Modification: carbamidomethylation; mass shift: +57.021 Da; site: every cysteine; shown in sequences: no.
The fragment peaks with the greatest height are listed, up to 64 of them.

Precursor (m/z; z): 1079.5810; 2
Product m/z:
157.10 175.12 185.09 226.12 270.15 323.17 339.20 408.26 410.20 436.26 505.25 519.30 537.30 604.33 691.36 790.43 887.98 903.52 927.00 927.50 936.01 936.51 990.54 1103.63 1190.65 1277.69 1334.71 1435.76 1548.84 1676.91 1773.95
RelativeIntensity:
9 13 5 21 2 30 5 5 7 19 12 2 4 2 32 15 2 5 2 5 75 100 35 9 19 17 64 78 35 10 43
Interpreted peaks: 175.12: y1, 505.25: y4, 604.33: y5, 691.36: y6, 790.43: y7, 903.52: y8, 990.54: y9, 1103.63: y10, 1190.65: y11, 1277.69: y12, 1334.71: y13, 1435.76: y14, 1548.84: y15, 1676.91: y16, 1773.95: y17, 936.01: y18++, 927.00: y18-H2O++, 927.50: y18-NH3++, 270.15: b3-H2O, 157.10: int. SP-CO, 185.09: int. SP, 226.12: int. PQ, 323.17: int. PPQ, 339.20: int. PQL, 410.20: int. SPPQ, 436.26: int. PPQL, 537.30: int. PPQLT, 936.51: y18++ iso1
Putative peptide: LSSPPQLTGSSISLVSVMQAR
Match confidence: confident
Formula: C92H160N26O31S
Calculated monoisotopic mass: 2157.1464 Da
Precursor error: +0.5 ppm
Intensity explained: 99%
Neutral mass: 2157.147 Da
Order not fixed by the main ion series: L1-S3, M18-A20

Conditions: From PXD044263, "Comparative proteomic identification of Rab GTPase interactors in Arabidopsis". Sample: Arabidopsis thaliana. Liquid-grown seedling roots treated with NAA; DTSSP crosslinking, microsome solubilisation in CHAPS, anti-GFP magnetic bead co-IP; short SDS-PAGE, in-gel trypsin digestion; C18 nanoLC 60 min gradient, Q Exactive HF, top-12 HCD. The sample: strain: Col-0; material: roots; treatment: naphthyl acetic acid; dose: 5 µM; time: 3 days after treatment (17 days growth); medium: 0.3x Murashige and Skoog, 1% sucrose, liquid; extract: anti-GFP co-immunoprecipitation of crosslinked microsomes. The enzyme used for digestion was trypsin.